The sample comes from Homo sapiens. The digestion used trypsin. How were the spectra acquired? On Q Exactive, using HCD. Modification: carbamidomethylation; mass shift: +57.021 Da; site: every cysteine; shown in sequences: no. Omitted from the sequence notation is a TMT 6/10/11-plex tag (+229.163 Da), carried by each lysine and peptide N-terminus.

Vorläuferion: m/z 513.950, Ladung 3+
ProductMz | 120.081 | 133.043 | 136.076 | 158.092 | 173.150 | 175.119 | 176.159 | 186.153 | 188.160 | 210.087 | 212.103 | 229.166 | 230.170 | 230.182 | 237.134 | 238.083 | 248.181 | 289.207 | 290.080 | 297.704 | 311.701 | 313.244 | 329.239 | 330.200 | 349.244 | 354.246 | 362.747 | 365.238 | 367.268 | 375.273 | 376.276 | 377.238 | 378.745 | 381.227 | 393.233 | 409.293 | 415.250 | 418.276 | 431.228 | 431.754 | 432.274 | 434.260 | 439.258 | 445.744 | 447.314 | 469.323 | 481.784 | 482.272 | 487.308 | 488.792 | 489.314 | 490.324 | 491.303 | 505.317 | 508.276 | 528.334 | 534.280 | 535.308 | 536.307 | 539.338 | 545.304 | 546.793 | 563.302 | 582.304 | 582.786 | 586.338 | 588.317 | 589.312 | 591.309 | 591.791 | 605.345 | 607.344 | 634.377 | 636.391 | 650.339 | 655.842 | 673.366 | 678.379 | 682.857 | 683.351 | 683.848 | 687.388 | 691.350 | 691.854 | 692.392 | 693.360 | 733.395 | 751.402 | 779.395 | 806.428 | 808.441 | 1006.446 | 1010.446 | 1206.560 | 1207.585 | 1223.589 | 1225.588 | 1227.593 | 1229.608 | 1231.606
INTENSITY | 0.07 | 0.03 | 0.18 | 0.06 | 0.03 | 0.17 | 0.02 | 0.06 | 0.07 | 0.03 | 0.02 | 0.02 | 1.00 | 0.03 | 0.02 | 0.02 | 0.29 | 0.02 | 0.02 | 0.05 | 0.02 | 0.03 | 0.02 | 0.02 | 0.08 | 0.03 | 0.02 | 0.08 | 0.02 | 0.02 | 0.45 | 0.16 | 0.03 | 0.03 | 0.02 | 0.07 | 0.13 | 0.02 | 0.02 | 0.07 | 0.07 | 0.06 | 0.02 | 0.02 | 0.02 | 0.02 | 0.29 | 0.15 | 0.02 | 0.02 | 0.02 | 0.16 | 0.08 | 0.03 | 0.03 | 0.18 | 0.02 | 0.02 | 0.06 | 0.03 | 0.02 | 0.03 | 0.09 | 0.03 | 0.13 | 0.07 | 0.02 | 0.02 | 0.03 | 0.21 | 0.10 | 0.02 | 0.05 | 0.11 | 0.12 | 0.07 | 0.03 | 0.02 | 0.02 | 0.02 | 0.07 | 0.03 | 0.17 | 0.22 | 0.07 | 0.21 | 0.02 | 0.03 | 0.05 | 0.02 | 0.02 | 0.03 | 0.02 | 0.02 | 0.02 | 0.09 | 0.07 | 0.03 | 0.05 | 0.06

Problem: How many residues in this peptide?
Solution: 8 residues in total.

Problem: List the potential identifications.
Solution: FLCERNDK
P(correct): 99%

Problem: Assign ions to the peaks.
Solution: 376.276: y1 +K, 491.303: y2 +D, 605.345: y3 +N, 381.227: y4 2+ +R, 445.744: y5 2+ +E, 582.304: y7 2+ +LC, 377.238: b1 +F, 490.324: b2 +L, 779.395: b4 +CE, 582.786: b7 2+ +RND, 588.317: y3-NH3, 349.244: a1, 751.402: a4, 508.276: parent-NH3 3+, 120.081: imm. F, 133.043: imm. C(cam), 230.170: cleaved tag

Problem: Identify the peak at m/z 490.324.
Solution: m/z 490.324 is labelled b2, which refers to the first 2 residues (FL), charge 1+.

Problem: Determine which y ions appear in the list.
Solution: y1, y2, y3, y4, y5 and y7.

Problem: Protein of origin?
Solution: TRAF2 and NCK-interacting protein kinase (TNIK, Q9UKE5), residues 1326 to 1333 (shared; other genes: 2).